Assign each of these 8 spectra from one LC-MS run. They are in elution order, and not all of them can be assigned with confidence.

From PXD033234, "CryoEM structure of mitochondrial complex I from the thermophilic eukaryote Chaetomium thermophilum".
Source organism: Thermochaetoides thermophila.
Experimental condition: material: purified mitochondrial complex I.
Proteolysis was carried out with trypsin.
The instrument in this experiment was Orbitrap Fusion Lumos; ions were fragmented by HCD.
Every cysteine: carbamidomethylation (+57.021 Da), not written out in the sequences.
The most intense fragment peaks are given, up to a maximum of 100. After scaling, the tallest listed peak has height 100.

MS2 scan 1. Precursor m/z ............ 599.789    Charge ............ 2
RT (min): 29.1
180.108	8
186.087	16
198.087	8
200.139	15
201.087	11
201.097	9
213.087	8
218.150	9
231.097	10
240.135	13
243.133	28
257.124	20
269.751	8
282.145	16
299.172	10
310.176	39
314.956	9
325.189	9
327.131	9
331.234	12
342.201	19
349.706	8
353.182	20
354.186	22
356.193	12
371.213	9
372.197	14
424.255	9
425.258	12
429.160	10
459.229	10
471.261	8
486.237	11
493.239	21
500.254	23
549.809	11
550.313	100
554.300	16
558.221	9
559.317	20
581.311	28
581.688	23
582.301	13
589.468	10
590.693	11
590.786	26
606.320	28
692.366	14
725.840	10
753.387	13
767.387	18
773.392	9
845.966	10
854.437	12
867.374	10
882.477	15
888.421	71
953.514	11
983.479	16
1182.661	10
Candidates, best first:
#1 QSETFLSSSGR: 90%
Formula: C49H79N15O20 | Bond coverage: 5 of 10
Ion assignments: 606.320 [y6] | 590.786 [p-H2O^2] | 493.239 [y5] | 983.479 [y9] | 753.387 [y7] | 854.437 [y8] | 429.160 [b4-NH3] | 327.131 [b3-H2O] | 198.087 [b2-H2O]

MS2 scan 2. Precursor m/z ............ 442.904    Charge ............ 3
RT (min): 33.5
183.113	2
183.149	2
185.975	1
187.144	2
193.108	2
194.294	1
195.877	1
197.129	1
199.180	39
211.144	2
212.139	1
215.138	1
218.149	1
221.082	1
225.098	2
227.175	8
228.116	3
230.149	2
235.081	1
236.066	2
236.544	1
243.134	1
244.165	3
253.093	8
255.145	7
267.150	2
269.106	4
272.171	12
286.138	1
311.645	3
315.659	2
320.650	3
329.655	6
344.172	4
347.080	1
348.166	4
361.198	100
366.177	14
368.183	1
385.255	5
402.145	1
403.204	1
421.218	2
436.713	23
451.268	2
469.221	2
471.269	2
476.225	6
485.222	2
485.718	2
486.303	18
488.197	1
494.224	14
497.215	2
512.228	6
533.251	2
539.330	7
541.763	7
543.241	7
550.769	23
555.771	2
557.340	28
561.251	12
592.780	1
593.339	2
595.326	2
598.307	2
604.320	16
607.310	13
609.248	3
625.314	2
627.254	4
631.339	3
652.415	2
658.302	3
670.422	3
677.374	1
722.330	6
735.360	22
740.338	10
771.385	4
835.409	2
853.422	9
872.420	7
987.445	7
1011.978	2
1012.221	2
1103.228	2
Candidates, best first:
#1 IILDHMKDWR: 99%
Formula: C60H95N17O15S | Bond coverage: 8 of 9
Ion assignments: 361.198 [y2] | 199.180 [a2] | 550.769 [y8^2] | 436.713 [y6^2] | 735.360 [y5] | 604.320 [y4] | 494.224 [y7^2] | 366.177 [internal LDH] | 607.310 [y9^2] | 561.251 [internal MKDW] | 227.175 [b2] | 253.093 [internal DH] | 541.763 [y8-H2O^2] | 872.420 [y6] | 987.445 [y7] | 512.228 [internal DHMK] | 476.225 [y3] | 269.106 [internal HM] | 344.172 [y2-NH3] | 485.718 [y7-NH3^2] | 598.307 [y9-H2O^2] | 225.098 [internal DH-CO] | 485.222 [y7-H2O^2] | 497.215 [internal LDHM] | 368.183 [y5^2]

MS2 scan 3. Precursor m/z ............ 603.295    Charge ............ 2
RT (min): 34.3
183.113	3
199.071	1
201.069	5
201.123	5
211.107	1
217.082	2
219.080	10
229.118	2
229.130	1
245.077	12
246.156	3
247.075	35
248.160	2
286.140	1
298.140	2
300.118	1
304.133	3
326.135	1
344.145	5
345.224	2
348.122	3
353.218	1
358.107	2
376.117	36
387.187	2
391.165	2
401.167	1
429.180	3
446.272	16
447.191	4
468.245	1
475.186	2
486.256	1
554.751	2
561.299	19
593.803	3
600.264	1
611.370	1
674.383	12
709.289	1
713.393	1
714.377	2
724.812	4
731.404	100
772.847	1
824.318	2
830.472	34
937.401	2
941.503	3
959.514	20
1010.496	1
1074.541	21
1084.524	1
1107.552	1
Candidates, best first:
#1 MDEVGLDTVAR: 99%
Formula: C49H84N14O19S | Bond coverage: 9 of 10
Ion assignments: 731.404 [y7] | 376.117 [b3] | 247.075 [b2] | 830.472 [y8] | 1074.541 [y10] | 959.514 [y9] | 561.299 [y5] | 446.272 [y4] | 674.383 [y6] | 245.077 [internal DE] | 219.080 [a2] | 344.145 [internal DEV] | 201.123 [internal TV] | 447.191 [a4] | 941.503 [y9-H2O] | 183.113 [internal TV-H2O] | 348.122 [a3] | 246.156 [y2] | 475.186 [b4] | 229.118 [internal EV] | 345.224 [y3] | 217.082 [internal DT] | 714.377 [y7-NH3] | 387.187 [internal GLDT] | 358.107 [b3-H2O] | 211.107 [internal EV-H2O] | 713.393 [y7-H2O] | 286.140 [internal EVG] | 326.135 [internal DEV-H2O] | 199.071 [internal DT-H2O] | 401.167 [internal DEVG] | 229.130 [y2-NH3]

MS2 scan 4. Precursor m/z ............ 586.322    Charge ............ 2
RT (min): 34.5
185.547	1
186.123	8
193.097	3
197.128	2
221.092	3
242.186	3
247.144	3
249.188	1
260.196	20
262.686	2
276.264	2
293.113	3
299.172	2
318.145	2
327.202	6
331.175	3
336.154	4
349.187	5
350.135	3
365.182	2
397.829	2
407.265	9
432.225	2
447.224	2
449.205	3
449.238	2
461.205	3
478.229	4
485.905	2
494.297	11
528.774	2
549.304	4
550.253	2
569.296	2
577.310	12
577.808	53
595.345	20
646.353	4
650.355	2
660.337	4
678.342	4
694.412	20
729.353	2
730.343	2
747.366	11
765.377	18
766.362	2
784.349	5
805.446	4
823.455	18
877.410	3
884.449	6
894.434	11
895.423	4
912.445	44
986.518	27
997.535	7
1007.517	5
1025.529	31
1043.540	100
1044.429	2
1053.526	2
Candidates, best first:
#1 KGYEVTSFLK: 99%
Formula: C55H86N12O16 | Bond coverage: 9 of 9
Ion assignments: 1043.540 [y9] | 577.808 [p-NH3^2] | 912.445 [b8] | 1025.529 [b9] | 986.518 [y8] | 694.412 [y6] | 595.345 [y5] | 260.196 [y2] | 765.377 [b7] | 823.455 [y7] | 894.434 [b8-H2O] | 494.297 [y4] | 747.366 [b7-H2O] | 407.265 [y3] | 186.123 [b2] | 997.535 [a9] | 884.449 [a8] | 1007.517 [b9-H2O] | 349.187 [b3] | 895.423 [b8-NH3] | 805.446 [y7-H2O] | 660.337 [b6-H2O] | 678.342 [b6] | 336.154 [internal TSF] | 478.229 [b4] | 350.135 [internal GYE] | 293.113 [internal YE] | 242.186 [y2-H2O] | 331.175 [b3-H2O] | 461.205 [b4-NH3] | 221.092 [internal GY] | 449.205 [internal GYEV] | 193.097 [internal GY-CO] | 318.145 [internal TSF-H2O] | 449.238 [internal TSFL]

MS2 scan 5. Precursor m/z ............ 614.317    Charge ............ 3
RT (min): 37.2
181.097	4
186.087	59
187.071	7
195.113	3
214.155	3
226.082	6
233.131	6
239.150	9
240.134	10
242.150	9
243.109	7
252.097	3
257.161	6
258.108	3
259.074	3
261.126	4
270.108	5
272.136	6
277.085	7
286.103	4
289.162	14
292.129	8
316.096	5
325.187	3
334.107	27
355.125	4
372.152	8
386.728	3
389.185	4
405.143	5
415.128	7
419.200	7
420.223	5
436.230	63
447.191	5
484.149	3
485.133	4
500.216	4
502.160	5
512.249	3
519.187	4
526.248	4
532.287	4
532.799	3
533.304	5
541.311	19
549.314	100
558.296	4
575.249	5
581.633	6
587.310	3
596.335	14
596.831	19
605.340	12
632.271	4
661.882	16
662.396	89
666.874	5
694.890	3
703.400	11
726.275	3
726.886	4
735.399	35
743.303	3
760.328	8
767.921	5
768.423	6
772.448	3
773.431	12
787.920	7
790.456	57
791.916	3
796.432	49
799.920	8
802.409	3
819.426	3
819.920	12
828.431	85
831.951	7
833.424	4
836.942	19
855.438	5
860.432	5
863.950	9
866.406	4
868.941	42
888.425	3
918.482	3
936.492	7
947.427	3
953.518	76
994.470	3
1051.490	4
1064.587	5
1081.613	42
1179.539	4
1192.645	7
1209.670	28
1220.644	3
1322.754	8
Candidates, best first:
#1 NAGEM(ox)IQKYQILFNR: 99%
Formula: C81H129N23O24S | Bond coverage: 13 of 14
Ion assignments: 549.314 [y4] | 662.396 [y5] | 828.431 [y13^2] | 953.518 [y7] | 436.230 [y3] | 186.087 [b2] | 790.456 [y6] | 796.432 [y13-CH4SO^2] | 1081.613 [y8] | 735.399 [y11^2] | 1209.670 [y9] | 334.107 [internal GEM(ox)] | 541.311 [y8^2] | 596.831 [y9-NH3^2] | 661.882 [y10^2] | 289.162 [y2] | 773.431 [y6-NH3] | 819.920 [y13-NH3^2] | 605.340 [y9^2] | 703.400 [y11-CH4SO^2] | 863.950 [y14^2] | 242.150 [internal IQ] | 292.129 [internal YQ] | 760.328 [b7] | 372.152 [b4] | 799.920 [y12^2] | 1322.754 [y10] | 243.109 [b3] | 831.951 [y14-CH4SO^2] | 277.085 [internal EM(ox)] | 1192.645 [y9-NH3] | 419.200 [y3-NH3] | 936.492 [y7-NH3] | 187.071 [internal GE] | 233.131 [internal M(ox)I-CO] | 272.136 [y2-NH3] | 226.082 [b3-NH3] | 768.423 [y12-CH4SO^2 M+1] | 257.161 [internal QK] | 420.223 [internal QKY] | 855.438 [y14-NH3^2] | 447.191 [internal GEM(ox)I] | 860.432 [a8] | 502.160 [b5-NH3] | 767.921 [y12-CH4SO^2] | 405.143 [internal AGEM(ox)] | 1064.587 [y8-NH3] | 533.304 [internal IQKY] | 316.096 [internal GEM(ox)-H2O] | 389.185 [internal M(ox)IQ] | 726.886 [y11-NH3^2] | 519.187 [b5] | 632.271 [b6] | 355.125 [b4-NH3] | 1051.490 [b9] | 261.126 [internal M(ox)I] | 1179.539 [b10] | 532.287 [y4-NH3] | 526.248 [b9^2] | 743.303 [b7-NH3] | 819.426 [y13-H2O^2] | 214.155 [internal IQ-CO] | 259.074 [internal EM(ox)-H2O] | 888.425 [b8] | 258.108 [internal AGE] | 532.799 [y8-NH3^2]

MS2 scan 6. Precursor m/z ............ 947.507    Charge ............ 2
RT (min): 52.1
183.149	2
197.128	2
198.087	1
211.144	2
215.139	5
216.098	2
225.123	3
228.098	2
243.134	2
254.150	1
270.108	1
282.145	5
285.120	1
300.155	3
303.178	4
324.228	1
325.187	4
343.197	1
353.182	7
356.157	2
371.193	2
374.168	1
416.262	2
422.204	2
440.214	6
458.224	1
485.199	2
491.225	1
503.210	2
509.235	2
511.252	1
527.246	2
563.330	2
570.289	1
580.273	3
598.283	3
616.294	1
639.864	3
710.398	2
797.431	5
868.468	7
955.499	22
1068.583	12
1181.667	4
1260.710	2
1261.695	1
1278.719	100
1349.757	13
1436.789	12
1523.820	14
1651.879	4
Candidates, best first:
#1 EIGASSAPLLSASFFIGAR: 99%
Formula: C86H136N22O26 | Bond coverage: 15 of 18
Ion assignments: 1278.719 [y12] | 955.499 [y9] | 1523.820 [y15] | 1349.757 [y13] | 1068.583 [y10] | 1436.789 [y14] | 353.182 [b4-H2O] | 868.468 [y8] | 440.214 [b5-H2O] | 215.139 [a2] | 797.431 [y7] | 282.145 [b3-H2O] | 1181.667 [y11] | 1651.879 [y17] | 303.178 [y3] | 225.123 [b2-H2O] | 300.155 [b3] | 598.283 [b7-H2O] | 639.864 [y12^2] | 1260.710 [y12-H2O] | 211.144 [internal PL] | 710.398 [y6] | 527.246 [b6-H2O] | 371.193 [b4] | 563.330 [y5] | 216.098 [internal GAS] | 416.262 [y4] | 183.149 [internal PL-CO] | 243.134 [b2] | 1261.695 [y12-NH3] | 616.294 [b7] | 324.228 [internal PLL] | 458.224 [b5] | 198.087 [internal GAS-H2O] | 343.197 [a4]

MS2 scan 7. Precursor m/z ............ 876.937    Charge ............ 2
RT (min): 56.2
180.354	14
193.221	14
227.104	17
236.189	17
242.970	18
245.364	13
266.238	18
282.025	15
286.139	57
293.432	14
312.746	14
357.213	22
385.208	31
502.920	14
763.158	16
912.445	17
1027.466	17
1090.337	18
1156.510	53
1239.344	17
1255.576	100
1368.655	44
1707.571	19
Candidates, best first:
#1 GLDVIVEDMAFSGLMR: 90%
Formula: C76H125N19O24S2 | Bond coverage: 6 of 15
Ion assignments: 1255.576 [y11] | 286.139 [b3] | 1156.510 [y10] | 1368.655 [y12] | 385.208 [b4] | 357.213 [a4] | 912.445 [y8] | 1027.466 [y9]

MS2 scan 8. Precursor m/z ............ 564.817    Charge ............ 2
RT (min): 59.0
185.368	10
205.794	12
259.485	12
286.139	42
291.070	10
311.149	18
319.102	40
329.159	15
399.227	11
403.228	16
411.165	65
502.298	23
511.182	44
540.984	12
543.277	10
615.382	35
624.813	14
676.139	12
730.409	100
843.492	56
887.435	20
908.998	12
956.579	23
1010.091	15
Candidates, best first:
#1 TPSLAGSPASIK: 60%
#2 anything else: 40%
Ion assignments: 730.409 [y8] | 843.492 [y9] | 286.139 [b3] | 399.227 [b4]